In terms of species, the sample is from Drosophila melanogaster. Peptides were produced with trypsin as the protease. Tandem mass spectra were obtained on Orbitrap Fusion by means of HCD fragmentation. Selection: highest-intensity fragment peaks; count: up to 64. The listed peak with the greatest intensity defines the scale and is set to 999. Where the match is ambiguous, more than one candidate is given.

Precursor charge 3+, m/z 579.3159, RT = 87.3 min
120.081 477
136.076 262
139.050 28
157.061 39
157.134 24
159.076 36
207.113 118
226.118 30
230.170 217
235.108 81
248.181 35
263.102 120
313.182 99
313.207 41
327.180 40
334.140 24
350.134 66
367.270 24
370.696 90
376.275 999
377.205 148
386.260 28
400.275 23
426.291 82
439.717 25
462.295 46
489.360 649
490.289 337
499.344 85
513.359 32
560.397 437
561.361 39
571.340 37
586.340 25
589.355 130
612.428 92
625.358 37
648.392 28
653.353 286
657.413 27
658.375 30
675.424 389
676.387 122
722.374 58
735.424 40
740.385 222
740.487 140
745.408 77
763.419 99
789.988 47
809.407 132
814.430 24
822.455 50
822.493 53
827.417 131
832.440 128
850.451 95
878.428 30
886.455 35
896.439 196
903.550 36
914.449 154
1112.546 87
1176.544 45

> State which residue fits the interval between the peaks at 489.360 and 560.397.
A difference of 71.037 is observed; it matches alanine (A), residue mass 71.037.

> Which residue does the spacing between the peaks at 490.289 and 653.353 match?
That is a gap of 163.064, so it matches tyrosine (Y) (residue mass 163.063).

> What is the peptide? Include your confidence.
[+229.1629]-M[+15.9949]LYSSSFDALK[+229.1629]
Certainty: 0.99
Other candidates: none

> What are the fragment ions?
376.275 -> y1+, 489.360 -> y2+, 120.081 -> immonium F, 560.397 -> y3+, 675.424 -> y4+, 490.289 -> b2+, 653.353 -> b3+, 136.076 -> immonium Y, 740.385 -> b4+, 230.170 -> cleaved tag, 896.439 -> b6-H2O+, 914.449 -> b6+, 377.205 -> b1+, 809.407 -> b5-H2O+, 827.417 -> b5+, 589.355 -> b3-CH4SO+, 676.387 -> b4-CH4SO+, 263.102 -> int(FD), 207.113 -> int(SF-CO), 763.419 -> b5-CH4SO+, 850.451 -> b6-CH4SO+, 1112.546 -> b8-CH4SO+, 426.291 -> b2-CH4SO+, 235.108 -> int(SF), 350.134 -> int(SFD), 722.374 -> b4-H2O+, 822.493 -> y5+, 462.295 -> a2+, 1176.544 -> b8+, 625.358 -> a3+, 886.455 -> a6+, 657.413 -> y4-H2O+, 334.140 -> int(FDA)

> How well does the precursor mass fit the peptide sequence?
Since the calculated m/z is 579.3162, the error works out to -0.5 ppm.

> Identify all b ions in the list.
b1, b2, b3, b4, b5, b6 and b8.